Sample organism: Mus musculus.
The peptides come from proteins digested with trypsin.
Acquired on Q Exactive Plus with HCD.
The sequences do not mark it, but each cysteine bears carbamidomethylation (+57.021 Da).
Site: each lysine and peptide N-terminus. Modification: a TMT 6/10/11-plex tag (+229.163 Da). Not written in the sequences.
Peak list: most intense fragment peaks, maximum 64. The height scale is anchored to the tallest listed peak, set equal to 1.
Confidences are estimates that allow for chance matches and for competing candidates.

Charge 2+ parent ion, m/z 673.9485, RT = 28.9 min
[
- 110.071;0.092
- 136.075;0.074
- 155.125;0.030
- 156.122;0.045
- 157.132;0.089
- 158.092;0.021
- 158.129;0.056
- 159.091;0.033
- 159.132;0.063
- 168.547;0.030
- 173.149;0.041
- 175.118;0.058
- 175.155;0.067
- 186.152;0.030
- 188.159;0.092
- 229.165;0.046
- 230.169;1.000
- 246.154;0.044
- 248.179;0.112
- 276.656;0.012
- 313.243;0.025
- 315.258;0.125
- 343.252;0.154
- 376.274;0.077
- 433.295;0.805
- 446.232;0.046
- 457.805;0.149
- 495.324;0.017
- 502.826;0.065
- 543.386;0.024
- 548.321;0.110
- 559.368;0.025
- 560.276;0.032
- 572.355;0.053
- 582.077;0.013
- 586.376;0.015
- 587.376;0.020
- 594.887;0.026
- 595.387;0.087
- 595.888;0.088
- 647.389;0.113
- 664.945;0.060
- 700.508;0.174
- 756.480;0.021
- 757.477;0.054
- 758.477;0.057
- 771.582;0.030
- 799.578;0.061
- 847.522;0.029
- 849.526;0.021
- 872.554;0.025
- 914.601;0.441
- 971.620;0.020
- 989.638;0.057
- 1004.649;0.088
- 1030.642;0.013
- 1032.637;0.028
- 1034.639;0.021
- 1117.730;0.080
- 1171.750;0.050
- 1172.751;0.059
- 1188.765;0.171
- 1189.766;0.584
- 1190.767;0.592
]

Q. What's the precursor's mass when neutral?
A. 1345.882 Da, the result of (m/z minus 1.00728) times 2.

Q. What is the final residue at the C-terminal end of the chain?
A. Residue: arginine (R).

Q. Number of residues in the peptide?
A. 7 residues.

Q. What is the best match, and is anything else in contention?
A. IKVYLPR
Conf.: high

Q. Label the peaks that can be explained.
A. 230.17 [cleaved tag] | 700.51 [b2] | 343.25 [b1] | 315.26 [a1] | 647.39 [y5] | 548.32 [y4] | 1004.65 [y6] | 136.08 [imm. Y] | 502.83 [y6^2] | 799.58 [b3] | 664.95 [precursor-H2O^2] | 175.12 [y1] | 771.58 [a3] | 158.09 [y1-NH3]

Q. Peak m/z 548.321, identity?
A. m/z 548.321 represents y4, namely the last 4 residues (YLPR), charge 1+.